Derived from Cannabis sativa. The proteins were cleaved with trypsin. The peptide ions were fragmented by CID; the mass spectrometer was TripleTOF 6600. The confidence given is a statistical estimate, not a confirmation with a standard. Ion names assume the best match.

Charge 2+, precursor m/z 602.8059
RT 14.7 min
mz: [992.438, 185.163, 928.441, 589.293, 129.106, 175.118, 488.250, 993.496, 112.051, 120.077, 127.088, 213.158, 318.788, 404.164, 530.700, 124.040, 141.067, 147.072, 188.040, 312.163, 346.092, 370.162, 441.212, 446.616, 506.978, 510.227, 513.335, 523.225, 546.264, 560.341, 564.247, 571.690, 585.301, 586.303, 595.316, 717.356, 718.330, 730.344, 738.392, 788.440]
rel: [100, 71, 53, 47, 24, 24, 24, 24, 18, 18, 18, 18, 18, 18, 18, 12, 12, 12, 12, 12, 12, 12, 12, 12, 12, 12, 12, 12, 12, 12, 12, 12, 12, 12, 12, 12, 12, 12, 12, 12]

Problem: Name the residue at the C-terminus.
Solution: Arginine (R)

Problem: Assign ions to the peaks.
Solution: 175.118 is y1, 589.293 is y5, 992.438 is y9, 546.264 is y10²⁺, 213.158 is b2, 488.250 is b5, 717.356 is b7, 928.441 is y9-CH4SO, 185.163 is a2

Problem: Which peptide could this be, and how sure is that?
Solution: LVGM[Oxidation]AQTTPDR
Match confidence: 0.99